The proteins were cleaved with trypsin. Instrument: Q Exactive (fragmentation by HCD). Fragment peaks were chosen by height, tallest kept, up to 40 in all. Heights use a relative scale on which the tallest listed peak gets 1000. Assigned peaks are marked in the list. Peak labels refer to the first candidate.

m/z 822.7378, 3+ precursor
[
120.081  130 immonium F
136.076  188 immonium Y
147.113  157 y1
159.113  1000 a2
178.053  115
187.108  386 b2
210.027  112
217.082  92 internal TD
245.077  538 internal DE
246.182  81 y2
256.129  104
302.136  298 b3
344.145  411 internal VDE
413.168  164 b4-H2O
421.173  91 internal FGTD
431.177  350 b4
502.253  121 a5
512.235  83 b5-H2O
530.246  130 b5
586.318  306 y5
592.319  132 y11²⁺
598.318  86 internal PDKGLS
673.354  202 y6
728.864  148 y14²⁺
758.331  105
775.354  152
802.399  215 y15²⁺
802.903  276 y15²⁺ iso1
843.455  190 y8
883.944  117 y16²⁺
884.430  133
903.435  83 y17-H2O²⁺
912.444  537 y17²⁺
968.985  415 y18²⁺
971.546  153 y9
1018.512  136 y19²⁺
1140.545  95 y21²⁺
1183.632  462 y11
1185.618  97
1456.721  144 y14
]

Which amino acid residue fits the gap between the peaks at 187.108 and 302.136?
A residue mass of 115.027, that of aspartate (D), matches the observed gap of 115.028.

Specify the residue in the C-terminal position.
The residue is lysine (K).

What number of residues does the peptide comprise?
It has 23 residues.

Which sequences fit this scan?
SVDEVLGYFGTDPDKGLSPDQVK - high